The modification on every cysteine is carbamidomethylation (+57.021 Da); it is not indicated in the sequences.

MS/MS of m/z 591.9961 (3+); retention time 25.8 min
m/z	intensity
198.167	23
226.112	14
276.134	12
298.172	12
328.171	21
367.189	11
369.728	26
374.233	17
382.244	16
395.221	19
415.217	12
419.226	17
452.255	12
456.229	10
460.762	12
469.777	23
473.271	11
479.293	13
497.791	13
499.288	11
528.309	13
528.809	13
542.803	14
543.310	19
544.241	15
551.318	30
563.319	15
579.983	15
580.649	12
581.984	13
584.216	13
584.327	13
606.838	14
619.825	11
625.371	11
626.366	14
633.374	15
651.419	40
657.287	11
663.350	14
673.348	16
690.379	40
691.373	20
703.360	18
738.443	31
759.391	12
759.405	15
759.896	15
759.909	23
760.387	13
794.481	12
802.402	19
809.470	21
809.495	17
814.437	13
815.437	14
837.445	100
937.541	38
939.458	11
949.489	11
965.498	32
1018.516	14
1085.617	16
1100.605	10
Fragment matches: 374.233 = y3+; 690.379 = y6+; 837.445 = y7+; 419.226 = y7++; 965.498 = y8+; 759.405 = y14++; 651.419 = b6+; 738.443 = b7+; 369.728 = b7++; 809.495 = b8+; 937.541 = b9+; 542.803 = b10++; 606.838 = b11++; 814.437 = b15++; 673.348 = y6-NH3+; 1018.516 = y9-H2O+; 460.762 = b9-NH3++; 298.172 = internal PSI; 759.909 = y14++ M+1
First choice: KKPPSISAQFQTSLNK
Posterior probability: 99%
Chemical formula: C79H132N22O24
Precursor error: -6.8 ppm
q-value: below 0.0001
Source protein: Unconventional myosin-IXb (MYO9B, Q13459)
Observed mass: 1772.966 Da
Order not fixed by the main ion series: P3-I6, T12-S13, L14-N15

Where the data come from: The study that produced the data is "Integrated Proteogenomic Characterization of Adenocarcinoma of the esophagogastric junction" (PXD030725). Organism: Homo sapiens. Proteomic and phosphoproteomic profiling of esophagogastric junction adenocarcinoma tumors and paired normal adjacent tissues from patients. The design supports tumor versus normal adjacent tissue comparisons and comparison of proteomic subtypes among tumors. Conditions of this sample: material: esophagogastric junction tissue. Enzyme used for proteolysis: trypsin. The experiment used autoflex as its mass spectrometer.